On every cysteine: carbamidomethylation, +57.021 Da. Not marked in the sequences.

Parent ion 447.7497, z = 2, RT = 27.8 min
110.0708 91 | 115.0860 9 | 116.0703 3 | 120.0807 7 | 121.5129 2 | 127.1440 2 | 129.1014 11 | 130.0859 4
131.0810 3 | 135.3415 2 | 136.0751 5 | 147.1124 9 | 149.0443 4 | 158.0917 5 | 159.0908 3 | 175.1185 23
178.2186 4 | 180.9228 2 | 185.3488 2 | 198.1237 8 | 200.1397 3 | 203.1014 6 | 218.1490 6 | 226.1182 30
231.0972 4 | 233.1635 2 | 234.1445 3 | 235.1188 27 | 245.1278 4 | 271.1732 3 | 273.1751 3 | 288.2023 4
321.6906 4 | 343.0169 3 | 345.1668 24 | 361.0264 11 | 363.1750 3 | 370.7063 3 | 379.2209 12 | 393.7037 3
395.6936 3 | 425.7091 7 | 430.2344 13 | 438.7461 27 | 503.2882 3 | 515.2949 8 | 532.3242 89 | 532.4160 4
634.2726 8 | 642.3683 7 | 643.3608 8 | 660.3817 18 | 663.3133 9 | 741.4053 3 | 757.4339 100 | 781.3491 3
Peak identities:
175.1185	y1 +R
288.2023	y2 +L
532.3242	y4 +PF
660.3817	y5 +Q
757.4339	y6 +P
379.2209	y6(2+)
235.1188	b2 +HP
363.1750	b3 +Q
158.0917	y1-17
271.1732	y2-17
515.2949	y4-17
643.3608	y5-17
370.7063	y6-17(2+)
345.1668	b3-18
438.7461	precursor-18(2+)
198.1237	int PQ-28
226.1182	int PQ
245.1278	int PF
110.0708	immonium H
120.0807	immonium F
Match: HPQPFLR, secure, 99%
Modifications: none; Chemical formula: C42H63N13O9; Theoretical neutral mass: 893.4872 Da; Precursor error: -2.6 ppm; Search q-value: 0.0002; Protein match: Bifunctional glutamate/proline--tRNA ligase (EPRS1, P07814); Order not fixed by the main ion series: P4-F5

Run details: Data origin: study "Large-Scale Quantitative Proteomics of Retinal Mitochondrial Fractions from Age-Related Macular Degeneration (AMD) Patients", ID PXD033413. Origin (species): Homo sapiens. Experimental condition: material: retinal pigment epithelium, organelle-enriched fraction; clinical group: no AMD (Minnesota Grading System stage 1). The digest was prepared with trypsin. Mass spectrometer: Orbitrap Fusion Lumos.